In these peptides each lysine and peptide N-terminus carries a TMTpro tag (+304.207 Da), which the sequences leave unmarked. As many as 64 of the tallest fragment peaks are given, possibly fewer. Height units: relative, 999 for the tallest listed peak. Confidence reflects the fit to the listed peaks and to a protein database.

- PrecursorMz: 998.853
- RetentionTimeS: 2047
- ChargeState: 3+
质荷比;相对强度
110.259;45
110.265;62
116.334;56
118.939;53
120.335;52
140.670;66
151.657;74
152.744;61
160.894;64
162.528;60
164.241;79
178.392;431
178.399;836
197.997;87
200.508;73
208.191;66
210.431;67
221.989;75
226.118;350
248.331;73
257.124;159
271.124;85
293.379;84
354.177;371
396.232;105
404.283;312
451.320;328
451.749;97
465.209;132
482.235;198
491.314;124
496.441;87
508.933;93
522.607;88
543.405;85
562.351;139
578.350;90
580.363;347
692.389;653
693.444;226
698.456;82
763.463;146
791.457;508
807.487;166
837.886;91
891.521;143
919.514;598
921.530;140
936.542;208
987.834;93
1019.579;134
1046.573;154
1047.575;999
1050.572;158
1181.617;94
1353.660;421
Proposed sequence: VSSNVQQPQQQLGDMENNLEK, confident
PTMs: only the fixed ones
Molecular formula: C113[13C]14H210N32[15N]4O44S
Cleavages seen: 15 of 20
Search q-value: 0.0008
Organism: Saccharomyces cerevisiae
Order not fixed by the main ion series: P8-L12, G13-D14
Peak identities: y1 = 451.320; y2 = 580.363; y3 = 693.444; y4 = 807.487; y5 = 921.530; y6 = 1050.572; y7 = 1181.617; y9 = 1353.660; b1 = 404.283; b2 = 491.314; b3 = 578.350; b4 = 692.389; b5 = 791.457; b6 = 919.514; b7 = 1047.575; y2-H2O = 562.351; a5 = 763.463; a6 = 891.521; a7 = 1019.579; internal-QP = 226.118; internal-QQ = 257.124; internal-QQP = 354.177; internal-QQPQ = 482.235

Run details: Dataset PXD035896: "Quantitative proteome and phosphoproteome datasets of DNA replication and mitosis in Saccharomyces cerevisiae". Material from Saccharomyces cerevisiae was analysed. Protein cleavage by trypsin. Ion dissociation was performed by HCD.